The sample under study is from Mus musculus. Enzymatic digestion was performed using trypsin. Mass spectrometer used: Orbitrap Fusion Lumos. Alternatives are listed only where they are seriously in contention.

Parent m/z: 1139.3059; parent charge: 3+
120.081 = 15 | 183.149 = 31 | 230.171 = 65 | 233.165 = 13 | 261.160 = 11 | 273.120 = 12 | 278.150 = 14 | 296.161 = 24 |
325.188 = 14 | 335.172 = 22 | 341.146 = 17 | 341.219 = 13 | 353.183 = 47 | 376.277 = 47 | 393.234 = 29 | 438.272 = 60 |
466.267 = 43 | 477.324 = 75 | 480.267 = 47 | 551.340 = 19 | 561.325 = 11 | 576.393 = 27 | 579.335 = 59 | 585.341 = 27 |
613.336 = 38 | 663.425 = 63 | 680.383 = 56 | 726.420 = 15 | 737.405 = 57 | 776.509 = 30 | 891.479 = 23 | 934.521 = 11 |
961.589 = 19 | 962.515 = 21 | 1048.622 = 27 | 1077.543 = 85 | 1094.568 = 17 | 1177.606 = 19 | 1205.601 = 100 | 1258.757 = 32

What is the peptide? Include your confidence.
(tmt)-YSVTGPGADQPPTGIFIINPISGQLSVTK(tmt)
Confidence in the match: high, 99%

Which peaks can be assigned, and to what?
{"y1 +K(tmt)": 376.277, "y2 +T": 477.324, "y3 +V": 576.393, "y4 +S": 663.425, "y5 +L": 776.509, "y7 +GQ": 961.589, "y8 +S": 1048.622, "y10 +PI": 1258.757, "b1 +(tmt)-Y": 393.234, "b2 +S": 480.267, "b3 +V": 579.335, "b4 +T": 680.383, "b5 +G": 737.405, "b7 +PG": 891.479, "b8 +A": 962.515, "b9 +D": 1077.543, "b10 +Q": 1205.601, "b3-H2O": 561.325, "a3": 551.340, "a8": 934.521, "a10": 1177.606, "IF-CO internal": 233.165, "IF internal": 261.160, "SGQ internal": 273.120, "PPT-H2O internal": 278.150, "PPT internal": 296.161, "INP internal": 325.188, "DQP internal": 341.146, "IIN internal": 341.219, "PPTG internal": 353.183, "IINP internal": 438.272, "PPTGI internal": 466.267, "PPTGIF internal": 613.336, "imm. F": 120.081, "whole tag": 230.171}

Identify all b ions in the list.
b1, b2, b3, b4, b5, b7, b8, b9 and b10.

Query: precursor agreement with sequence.
The deviation from the calculated m/z of 1139.3008 is +4.5 ppm.

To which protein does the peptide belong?
Cadherin-2 (Cdh2, P15116), residues 195 to 223.

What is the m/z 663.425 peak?
The ion y4 gives the peak at m/z 663.425; it corresponds to the last 4 residues (SVTK), charge 1+.